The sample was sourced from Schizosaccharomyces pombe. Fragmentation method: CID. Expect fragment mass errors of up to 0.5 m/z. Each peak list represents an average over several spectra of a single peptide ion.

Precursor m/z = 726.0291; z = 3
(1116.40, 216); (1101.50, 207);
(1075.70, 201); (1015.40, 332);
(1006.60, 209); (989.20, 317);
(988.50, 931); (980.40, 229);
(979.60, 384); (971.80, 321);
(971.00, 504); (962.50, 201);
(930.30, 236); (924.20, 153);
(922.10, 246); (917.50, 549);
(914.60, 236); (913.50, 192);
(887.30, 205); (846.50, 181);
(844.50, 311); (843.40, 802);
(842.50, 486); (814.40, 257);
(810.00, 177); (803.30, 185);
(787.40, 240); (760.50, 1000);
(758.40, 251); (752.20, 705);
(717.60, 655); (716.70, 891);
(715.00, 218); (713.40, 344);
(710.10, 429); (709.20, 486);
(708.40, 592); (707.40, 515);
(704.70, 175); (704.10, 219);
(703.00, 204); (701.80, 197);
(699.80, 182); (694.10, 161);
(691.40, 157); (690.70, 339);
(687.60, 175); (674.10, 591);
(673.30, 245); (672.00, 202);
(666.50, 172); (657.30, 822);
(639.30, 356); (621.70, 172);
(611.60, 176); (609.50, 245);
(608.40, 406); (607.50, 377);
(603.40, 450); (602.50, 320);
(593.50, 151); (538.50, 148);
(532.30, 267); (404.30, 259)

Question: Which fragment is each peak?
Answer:
404.30: y4
532.30: y5
538.50: y11(2+)
602.50: y12(2+)
603.40: y6
639.30: b6-18
657.30: b6
666.50: y13(2+)
687.60: b13(2+)
752.20: b14(2+)
758.40: b7
760.50: y15(2+)
787.40: b15(2+)
803.30: y8
810.00: y16(2+)
917.50: y9
924.20: y18(2+)
971.00: b19-18(2+)
988.50: y10 or y19(2+)
1006.60: b20-18(2+)
1015.40: b20(2+)
1101.50: b10

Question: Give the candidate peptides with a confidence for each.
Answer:
1. TVELDVTSQQSANEAAQSVAK (very strong)